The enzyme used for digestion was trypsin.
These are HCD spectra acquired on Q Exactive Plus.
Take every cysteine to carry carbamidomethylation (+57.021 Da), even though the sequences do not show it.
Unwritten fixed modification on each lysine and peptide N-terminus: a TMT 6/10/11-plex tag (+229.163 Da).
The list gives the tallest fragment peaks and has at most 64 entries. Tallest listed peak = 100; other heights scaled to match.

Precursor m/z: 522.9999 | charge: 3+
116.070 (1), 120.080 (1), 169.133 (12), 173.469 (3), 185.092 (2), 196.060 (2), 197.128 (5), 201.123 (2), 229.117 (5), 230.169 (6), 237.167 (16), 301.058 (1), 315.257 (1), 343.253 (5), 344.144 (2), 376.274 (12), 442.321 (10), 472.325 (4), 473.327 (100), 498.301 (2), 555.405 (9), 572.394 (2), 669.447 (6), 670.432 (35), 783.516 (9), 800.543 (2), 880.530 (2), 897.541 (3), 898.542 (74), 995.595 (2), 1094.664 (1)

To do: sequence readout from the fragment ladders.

The neutral mass is 1565.978 Da for the 3+ precursor at m/z 522.9999.

We read the y series from the C-terminus, starting from water plus a proton (19.018):
y1 376.274: +357.256 = K(+229.16)
y2 473.327: +97.053 = P
y3 572.394: +99.067 = V
y4 669.447: +97.053 = P
The gap from the last y ion to the whole peptide (MH+) is 897.54, which corresponds to a gap, left open

b ladder, starting at 1.007 for a proton, read from the N-terminus:
b1 343.253: +342.246 = L/I with the terminal +229.16
b2 442.321: +99.068 = V
b3 555.405: +113.084 = L/I
b4 670.432: +115.027 = D
b5 783.516: +113.084 = L/I
b6 898.542: +115.026 = D
b7 995.595: +97.053 = P
b8 1094.664: +99.069 = V
From the end of the b ladder to the whole peptide (MH+, less water): 454.31 = a gap consistent with K(+229.16) + P

So the match is LVIDLDPVPK, and its mass works out to 1565.980 Da. These steps cannot tell L from I.

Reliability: 0.99
Assignments:
y_1 376.274
y_2 473.327
y_2 2+ 237.167
y_3 572.394
y_4 669.447
b_1 343.253
b_2 442.321
b_3 555.405
b_4 670.432
b_5 783.516
b_6 898.542
b_7 995.595
b_8 1094.664
b_6-H2O 880.530
a_1 315.257
int. PV-CO 169.133
int. PV 197.128
int. ID-CO 201.123
int. ID 229.117
int. DLD 344.144
whole tag 230.169